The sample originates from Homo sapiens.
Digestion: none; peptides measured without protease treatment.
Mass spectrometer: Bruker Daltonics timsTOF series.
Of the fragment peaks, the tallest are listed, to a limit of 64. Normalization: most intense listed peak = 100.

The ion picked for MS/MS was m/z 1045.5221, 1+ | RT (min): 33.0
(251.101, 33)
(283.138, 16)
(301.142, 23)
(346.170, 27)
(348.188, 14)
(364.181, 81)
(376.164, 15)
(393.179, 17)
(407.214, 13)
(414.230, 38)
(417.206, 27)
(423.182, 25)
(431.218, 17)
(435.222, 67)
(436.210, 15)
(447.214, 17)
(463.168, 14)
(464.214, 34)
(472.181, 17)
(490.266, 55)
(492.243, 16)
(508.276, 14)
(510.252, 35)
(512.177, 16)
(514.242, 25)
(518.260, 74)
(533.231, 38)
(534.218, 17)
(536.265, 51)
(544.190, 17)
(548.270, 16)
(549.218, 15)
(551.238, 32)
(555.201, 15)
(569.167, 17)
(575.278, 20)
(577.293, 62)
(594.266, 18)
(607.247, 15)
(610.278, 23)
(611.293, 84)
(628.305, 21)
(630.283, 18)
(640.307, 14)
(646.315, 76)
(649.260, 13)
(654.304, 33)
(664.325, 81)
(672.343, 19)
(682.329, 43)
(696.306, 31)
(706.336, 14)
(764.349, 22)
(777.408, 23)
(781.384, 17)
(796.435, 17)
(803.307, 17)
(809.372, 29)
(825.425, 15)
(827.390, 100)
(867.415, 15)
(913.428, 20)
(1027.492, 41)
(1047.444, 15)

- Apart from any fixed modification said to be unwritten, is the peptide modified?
  No.

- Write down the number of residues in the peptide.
  Number of residues: 9.

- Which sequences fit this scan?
  #1 SYIATQYSL (confidence 0.99)

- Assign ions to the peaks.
  b2 at 251.10; YIA internal at 348.19; b3 at 364.18; TQY internal at 393.18; IATQ internal at 414.23; b4-H2O at 417.21; b4 at 435.22; ATQY internal at 464.21; y4-H2O at 492.24; a5 at 508.28; y4 at 510.25; b5-H2O at 518.26; b5 at 536.27; y5-NH3 at 594.27; y5 at 611.29; b6-H2O at 646.32; b6 at 664.33; y6 at 682.33; y7-H2O at 777.41; b7-H2O at 809.37; b7 at 827.39; precursor-H2O at 1027.49

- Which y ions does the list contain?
  y4, y5 and y6.

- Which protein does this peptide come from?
  Delta(14)-sterol reductase LBR (LBR, Q14739), residues 160 to 168.

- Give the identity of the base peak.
  m/z: 827.390 | Ion: b7 | Description: the first 7 residues (SYIATQY), charge 1+